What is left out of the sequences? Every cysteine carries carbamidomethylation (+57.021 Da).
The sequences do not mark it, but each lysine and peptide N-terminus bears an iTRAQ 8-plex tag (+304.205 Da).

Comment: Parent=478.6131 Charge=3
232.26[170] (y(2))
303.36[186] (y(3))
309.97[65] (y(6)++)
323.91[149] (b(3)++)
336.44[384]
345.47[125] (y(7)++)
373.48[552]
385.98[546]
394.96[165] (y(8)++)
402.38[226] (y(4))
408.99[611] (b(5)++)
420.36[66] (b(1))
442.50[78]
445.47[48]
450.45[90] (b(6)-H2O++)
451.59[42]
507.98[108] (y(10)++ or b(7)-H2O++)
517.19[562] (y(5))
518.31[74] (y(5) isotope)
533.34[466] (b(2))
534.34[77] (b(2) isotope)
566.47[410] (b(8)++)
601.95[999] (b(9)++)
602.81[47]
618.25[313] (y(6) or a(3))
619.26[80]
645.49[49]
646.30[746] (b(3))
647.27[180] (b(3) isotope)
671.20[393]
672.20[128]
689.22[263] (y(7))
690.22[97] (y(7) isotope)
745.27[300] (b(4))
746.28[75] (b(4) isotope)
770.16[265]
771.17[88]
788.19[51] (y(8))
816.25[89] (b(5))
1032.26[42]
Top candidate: DILVATDVAGR
Confidence: secure, 99%
PTMs: only the fixed ones | Monoisotopic mass: 1432.8192 Da | Explained intensity: 71% | Cleavages seen: 9 of 10 | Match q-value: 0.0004 | Observed mass: 1432.817 Da

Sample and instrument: Origin (species): Rattus rattus. Sample conditions: material: INS-1E insulinoma cells; strain: INS-1E. Protein digestion was performed with trypsin. Spectra were recorded on LTQ Orbitrap Velos using CID fragmentation. Fragment tolerance: 0.5 m/z.